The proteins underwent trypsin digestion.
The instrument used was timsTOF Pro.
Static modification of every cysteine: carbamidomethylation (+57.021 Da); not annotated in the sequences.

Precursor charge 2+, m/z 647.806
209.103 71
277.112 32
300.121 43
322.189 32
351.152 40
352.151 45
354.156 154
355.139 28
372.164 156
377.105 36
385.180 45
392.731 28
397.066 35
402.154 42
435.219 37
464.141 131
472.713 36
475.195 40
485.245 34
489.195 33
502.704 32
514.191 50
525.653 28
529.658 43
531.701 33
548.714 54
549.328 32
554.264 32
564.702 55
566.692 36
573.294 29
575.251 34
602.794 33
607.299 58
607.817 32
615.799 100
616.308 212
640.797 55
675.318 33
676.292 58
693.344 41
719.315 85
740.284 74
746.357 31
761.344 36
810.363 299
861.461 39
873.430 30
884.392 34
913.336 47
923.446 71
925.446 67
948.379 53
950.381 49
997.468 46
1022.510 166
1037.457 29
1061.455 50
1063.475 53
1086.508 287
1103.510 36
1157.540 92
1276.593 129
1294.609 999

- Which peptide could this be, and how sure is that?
  HAYLSM[Oxidation]NDISK
Confidence in the match: very strong, 99%

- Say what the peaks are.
  810.363: y7
923.446: y8
1086.508: y9
1157.540: y10
209.103: b2
372.164: b3
485.245: b4
719.315: b6
948.379: b8
1061.455: b9
1022.510: y9-CH4SO
354.156: b3-H2O
554.264: b5-H2O
351.152: b6-H2O^2+
997.468: b9-CH4SO
1294.609: prec
435.219: int(AYLS)
464.141: int(SM[Oxidation]ND)

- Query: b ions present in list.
  b2, b3, b4, b6, b8 and b9.

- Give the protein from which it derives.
  Collectin-43 (CL43, P42916), residues 253 to 263.